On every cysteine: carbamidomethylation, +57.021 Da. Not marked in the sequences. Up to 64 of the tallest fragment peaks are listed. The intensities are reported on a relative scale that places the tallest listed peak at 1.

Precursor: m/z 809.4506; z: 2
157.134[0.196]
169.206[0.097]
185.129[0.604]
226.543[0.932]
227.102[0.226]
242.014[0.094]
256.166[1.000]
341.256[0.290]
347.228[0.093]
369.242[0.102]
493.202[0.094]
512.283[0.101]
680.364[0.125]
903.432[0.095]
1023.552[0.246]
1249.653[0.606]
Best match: IAAIPEPFVTMTLSK, strong
PTMs: none; Molecular formula: C75H124N16O21S; Error: +1.2 ppm; Bonds covered: 6 of 14; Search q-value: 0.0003; Measured neutral mass: 1616.887 Da; Order not fixed by the main ion series: I1-A2, P5-E6, P7-V9, T10-T12, L13-K15
Assignments:
- 157.134: a2+
- 185.129: b2+
- 227.102: internal PE
- 256.166: b3+
- 347.228: y3+
- 512.283: y9++
- 680.364: y6+
- 1023.552: y9+
- 1249.653: y11+

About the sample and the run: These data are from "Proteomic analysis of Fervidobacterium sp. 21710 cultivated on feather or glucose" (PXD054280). The sample: organism: Fervidobacterium sp; strain: DSM 21710; genome: CP126500. enzyme=trypsin. Data acquired on Orbitrap Exploris 480.